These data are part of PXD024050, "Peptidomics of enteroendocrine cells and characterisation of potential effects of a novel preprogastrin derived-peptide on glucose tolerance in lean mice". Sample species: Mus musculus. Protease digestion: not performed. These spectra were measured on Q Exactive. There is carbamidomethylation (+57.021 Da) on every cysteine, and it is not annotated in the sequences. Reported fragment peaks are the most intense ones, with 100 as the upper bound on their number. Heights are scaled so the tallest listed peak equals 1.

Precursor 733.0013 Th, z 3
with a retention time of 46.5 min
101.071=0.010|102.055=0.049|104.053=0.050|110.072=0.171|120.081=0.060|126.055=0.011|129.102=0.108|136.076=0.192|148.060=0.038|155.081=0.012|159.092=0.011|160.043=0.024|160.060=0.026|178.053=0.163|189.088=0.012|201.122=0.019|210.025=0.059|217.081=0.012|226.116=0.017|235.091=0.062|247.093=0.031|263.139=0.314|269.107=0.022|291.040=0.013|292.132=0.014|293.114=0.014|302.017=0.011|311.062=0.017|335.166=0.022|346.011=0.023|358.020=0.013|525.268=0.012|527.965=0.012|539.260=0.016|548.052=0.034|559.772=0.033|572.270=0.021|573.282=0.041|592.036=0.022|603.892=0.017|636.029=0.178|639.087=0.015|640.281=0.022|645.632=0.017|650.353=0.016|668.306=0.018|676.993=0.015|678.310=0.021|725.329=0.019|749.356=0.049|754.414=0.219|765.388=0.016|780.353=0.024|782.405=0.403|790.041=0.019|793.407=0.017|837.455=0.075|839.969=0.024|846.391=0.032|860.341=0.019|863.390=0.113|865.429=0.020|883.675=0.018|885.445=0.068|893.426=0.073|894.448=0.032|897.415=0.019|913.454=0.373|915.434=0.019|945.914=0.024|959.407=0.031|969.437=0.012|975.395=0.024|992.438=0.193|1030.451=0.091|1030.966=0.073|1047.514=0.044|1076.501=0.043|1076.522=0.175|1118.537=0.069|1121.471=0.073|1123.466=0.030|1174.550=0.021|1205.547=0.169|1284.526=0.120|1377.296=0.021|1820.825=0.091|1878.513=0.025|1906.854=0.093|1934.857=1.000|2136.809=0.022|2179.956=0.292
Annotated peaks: 263.139 is y2 +PF; 749.356 is y6; 863.390 is y7 +N; 992.438 is y8 +E; 1121.471 is y9 +E; 1284.526 is y10 +Y; 269.107 is b2 +HM; 572.270 is b4 +RF; 335.166 is b5²⁺ +P; 782.405 is b6 +L; 913.454 is b7 +M; 1076.522 is b8 +Y; 1205.547 is b9 +E; 846.391 is b13²⁺; 1820.825 is b14 +E; 1934.857 is b15 +N; 765.388 is b6-NH3; 959.407 is b15-NH3²⁺; 754.414 is a6; 1906.854 is a15; 293.114 is internal YE; 102.055 is imm E; 104.053 is imm M; 110.072 is imm H; 120.081 is imm F; 136.076 is imm Y
Proposed peptides:
1. HMRFPLMYEENSRENPF	99%
Calculated mass: 2195.9881 Da
Precursor error: -2.7 ppm
Backbone bonds with an ion: 12 of 16
Protein: Secretogranin-2 (Scg2, Q03517)
Residues: 165-181
Species: Mus musculus
Neutral mass: 2195.982 Da
Order not fixed by the main ion series: H1-M2, R3-F4, S12-R13, P16-F17